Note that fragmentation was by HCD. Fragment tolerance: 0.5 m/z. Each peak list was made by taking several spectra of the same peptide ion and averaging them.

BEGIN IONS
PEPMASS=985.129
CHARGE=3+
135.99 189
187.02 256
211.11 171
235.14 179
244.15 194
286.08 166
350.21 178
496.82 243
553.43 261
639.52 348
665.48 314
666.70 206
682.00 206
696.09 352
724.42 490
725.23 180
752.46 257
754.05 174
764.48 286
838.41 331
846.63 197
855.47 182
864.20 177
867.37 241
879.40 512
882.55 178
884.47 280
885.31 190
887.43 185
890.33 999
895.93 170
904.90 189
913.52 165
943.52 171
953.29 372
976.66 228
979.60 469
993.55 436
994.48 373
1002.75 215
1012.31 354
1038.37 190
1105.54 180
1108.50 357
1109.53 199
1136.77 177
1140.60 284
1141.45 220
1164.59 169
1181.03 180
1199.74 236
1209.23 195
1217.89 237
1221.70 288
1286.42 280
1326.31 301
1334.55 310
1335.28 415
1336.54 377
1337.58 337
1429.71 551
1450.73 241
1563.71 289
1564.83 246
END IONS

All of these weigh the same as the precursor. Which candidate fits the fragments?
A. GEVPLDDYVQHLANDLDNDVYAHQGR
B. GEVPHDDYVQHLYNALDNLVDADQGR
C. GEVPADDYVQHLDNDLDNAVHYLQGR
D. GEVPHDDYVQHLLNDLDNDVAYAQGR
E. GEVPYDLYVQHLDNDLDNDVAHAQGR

GEVPHDDYVQHLLNDLDNDVAYAQGR, choice D.

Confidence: 99%
Ion assignments: 890.33 -> y23+++, 879.40 -> y8, 979.60 -> parent-H2O+++, 993.55 -> y9, 1336.54 -> y12, 1108.50 -> y10, 1012.31 -> b9 or y18-H2O++, 696.09 -> b12++, 639.52 -> b11++, 1337.58 -> y12 isotope, 665.48 -> y6, 1334.55 -> y23++, 1563.71 -> y14, 1221.70 -> y11, 764.48 -> y7, 1140.60 -> b10, 1286.42 -> y22++, 752.46 -> b13++, 187.02 -> b2, 1564.83 -> y14 isotope, 867.37 -> b15++, 1450.73 -> y13, 1217.89 -> y21++, 1141.45 -> b10 isotope, 1109.53 -> y10 isotope, 1038.37 -> b18++, 135.99 -> Imm-Y, 1181.03 -> b21++, 286.08 -> b3, 913.52 -> b8